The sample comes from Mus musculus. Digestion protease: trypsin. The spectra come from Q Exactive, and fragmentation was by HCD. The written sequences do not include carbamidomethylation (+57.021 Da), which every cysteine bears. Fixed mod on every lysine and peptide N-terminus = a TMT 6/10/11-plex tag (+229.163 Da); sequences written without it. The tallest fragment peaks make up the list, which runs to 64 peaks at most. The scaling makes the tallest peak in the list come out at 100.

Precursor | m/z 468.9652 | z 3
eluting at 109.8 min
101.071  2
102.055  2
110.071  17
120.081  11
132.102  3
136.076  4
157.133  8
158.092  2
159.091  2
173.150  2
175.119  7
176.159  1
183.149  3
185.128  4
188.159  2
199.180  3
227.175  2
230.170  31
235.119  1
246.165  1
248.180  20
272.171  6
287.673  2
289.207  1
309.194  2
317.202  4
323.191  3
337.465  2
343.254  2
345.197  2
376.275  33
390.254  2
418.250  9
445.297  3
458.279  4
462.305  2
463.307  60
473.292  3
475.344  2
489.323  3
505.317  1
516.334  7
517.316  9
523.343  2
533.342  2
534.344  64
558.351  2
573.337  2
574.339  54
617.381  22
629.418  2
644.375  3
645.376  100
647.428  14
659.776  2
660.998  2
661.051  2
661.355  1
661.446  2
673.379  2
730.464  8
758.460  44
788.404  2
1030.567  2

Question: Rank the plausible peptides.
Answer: STVGALLASK (0.99)

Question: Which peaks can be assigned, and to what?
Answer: 157.133 is int. AL-28 | 185.128 is int. AL | 199.180 is int. LL-28 | 227.175 is int. LL | 230.170 is whole tag | 289.207 is a1 | 317.202 is b1 | 376.275 is y1 | 390.254 is a2 | 418.250 is b2 | 445.297 is y2-18 | 463.307 is y2 | 489.323 is a3 | 516.334 is y3-18 | 517.316 is b3 | 534.344 is y3 | 574.339 is b4 | 617.381 is a5 | 629.418 is y4-18 | 645.376 is b5 | 647.428 is y4 | 730.464 is a6 | 758.460 is b6

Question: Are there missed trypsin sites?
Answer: No, none.

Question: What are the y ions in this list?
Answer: y1, y2, y3 and y4.